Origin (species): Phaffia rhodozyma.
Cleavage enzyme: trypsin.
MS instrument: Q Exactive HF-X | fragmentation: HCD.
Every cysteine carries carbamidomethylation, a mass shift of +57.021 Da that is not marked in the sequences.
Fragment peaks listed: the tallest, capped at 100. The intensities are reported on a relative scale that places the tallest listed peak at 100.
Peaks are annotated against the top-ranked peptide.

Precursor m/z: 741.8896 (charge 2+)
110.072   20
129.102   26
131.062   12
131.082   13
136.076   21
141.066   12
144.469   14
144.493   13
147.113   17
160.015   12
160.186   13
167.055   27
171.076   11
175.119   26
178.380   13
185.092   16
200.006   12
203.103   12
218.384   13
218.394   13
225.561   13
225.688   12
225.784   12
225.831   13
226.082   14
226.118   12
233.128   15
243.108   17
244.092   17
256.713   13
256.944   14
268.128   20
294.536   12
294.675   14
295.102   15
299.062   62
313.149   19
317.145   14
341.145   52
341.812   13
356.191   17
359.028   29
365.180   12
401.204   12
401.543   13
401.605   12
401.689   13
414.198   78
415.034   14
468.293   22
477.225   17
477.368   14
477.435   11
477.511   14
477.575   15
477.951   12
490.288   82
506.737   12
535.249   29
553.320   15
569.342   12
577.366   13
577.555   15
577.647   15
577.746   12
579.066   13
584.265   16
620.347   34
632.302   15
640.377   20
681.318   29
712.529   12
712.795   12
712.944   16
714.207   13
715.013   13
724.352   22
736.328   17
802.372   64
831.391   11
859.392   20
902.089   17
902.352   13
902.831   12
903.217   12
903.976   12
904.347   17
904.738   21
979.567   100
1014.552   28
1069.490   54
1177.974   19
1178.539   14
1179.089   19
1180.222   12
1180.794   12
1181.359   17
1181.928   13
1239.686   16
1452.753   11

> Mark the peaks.
175.119 y1; 468.293 y4; 569.342 y5; 640.377 y6; 979.567 y8; 490.288 y8++; 1239.686 y10; 620.347 y10++; 244.092 b2; 341.145 b3; 226.082 b2-H2O; 313.149 a3; 136.076 immonium Y

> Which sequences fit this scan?
[Acetyl]-SNPYPK[GG]ATPPVR 0.99

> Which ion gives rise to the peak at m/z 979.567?
The peak at m/z 979.567 is assigned to y8, which represents the last 8 residues (PKATPPVR), charge 1+.

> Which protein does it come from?
Amino acid transporters (A0A0F7SWE4), residues 2 to 13.

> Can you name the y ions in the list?
y1, y4, y5, y6, y8 and y10.